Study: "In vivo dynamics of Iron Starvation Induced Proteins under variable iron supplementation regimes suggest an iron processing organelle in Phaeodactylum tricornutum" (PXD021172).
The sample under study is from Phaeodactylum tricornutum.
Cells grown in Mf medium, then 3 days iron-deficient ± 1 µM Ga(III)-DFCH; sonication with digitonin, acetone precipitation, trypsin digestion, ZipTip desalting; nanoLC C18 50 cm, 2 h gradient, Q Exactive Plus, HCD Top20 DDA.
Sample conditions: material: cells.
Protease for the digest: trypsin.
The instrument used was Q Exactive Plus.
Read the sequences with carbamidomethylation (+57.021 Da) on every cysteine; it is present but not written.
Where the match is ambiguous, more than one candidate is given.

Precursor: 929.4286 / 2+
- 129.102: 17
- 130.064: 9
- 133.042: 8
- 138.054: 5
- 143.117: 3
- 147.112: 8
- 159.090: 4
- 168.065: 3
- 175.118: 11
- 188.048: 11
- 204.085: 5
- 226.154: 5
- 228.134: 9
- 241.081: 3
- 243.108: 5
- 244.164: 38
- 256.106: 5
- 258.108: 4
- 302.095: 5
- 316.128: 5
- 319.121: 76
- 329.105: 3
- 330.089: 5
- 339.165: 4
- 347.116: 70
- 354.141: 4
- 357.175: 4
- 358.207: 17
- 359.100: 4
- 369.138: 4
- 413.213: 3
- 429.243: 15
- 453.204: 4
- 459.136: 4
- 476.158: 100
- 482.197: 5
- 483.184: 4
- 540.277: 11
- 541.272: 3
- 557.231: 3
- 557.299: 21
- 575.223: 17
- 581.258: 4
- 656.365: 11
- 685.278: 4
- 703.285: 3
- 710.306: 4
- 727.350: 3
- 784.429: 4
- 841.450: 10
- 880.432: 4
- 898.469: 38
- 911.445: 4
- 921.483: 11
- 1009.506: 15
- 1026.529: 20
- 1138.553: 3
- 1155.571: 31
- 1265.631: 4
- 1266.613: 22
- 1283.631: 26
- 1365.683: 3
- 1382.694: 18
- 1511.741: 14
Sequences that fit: {"CWEVQEQGGQVQANPK": "confident, 99%"}
PTMs: only the fixed ones
Formula: C78H120N24O27S
Calculated mass: 1856.8475 Da
Intensity explained: 83%
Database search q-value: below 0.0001
Protein's organism: Phaeodactylum tricornutum
Residues whose order the peaks leave open: C1-W2
Peaks accounted for: 129.102 = y1-H2O; 133.042 = a1; 147.112 = y1; 159.090 = immonium W; 226.154 = y2-H2O; 228.134 = internal VQ; 243.108 = internal QGG; 244.164 = y2; 258.108 = internal QE; 316.128 = internal WE; 319.121 = a2; 329.105 = b2-H2O; 339.165 = internal EVQ-H2O; 347.116 = b2; 357.175 = internal EVQ; 358.207 = y3; 413.213 = internal GQVQ; 429.243 = y4; 476.158 = b3; 540.277 = y5-NH3; 557.299 = y5; 575.223 = b4; 656.365 = y6; 685.278 = b5-H2O; 703.285 = b5; 784.429 = y7; 841.450 = y8; 898.469 = y9; 1009.506 = y10-NH3; 1026.529 = y10; 1138.553 = y11-NH3; 1155.571 = y11; 1266.613 = y12-NH3; 1283.631 = y12; 1382.694 = y13; 1511.741 = y14